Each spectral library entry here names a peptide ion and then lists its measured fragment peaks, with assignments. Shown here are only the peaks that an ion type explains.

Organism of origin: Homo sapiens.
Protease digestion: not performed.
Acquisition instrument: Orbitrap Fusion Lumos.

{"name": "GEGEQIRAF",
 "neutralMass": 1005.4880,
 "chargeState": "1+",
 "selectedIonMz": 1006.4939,
 "mass_to_charge": [112.086, 187.071, 244.092, 258.107, 297.119, 315.129, 345.139, 355.125, 373.134, 393.224, 483.181, 484.168, 489.281, 501.193, 506.307, 586.283, 596.267, 614.277, 617.343, 634.367, 742.383, 753.350, 770.377, 803.404, 813.422, 820.430, 824.389, 841.411, 949.464, 988.484, 989.464],
 "i": [5.01, 25.07, 10.74, 5.84, 4.63, 33.54, 5.04, 13.71, 19.07, 14.70, 9.28, 6.34, 5.46, 25.07, 14.89, 10.55, 7.55, 12.26, 6.18, 36.09, 12.39, 19.17, 58.18, 4.89, 24.49, 100.00, 10.93, 17.14, 6.04, 15.01, 39.50],
 "ann": ["imm R-17", "b2", "b3", "internal EQ", "internal GEQ-18", "internal GEQ", "a4", "b4-18", "b4", "y3", "b5-18", "b5-17", "y4-17", "b5", "y4", "a6", "b6-18", "b6", "y5-17", "y5", "a7", "b7-17", "b7", "y7-17", "a8", "y7", "b8-17", "b8", "y8", "precursor-18", "precursor-17"]}
ID confidence: 0.99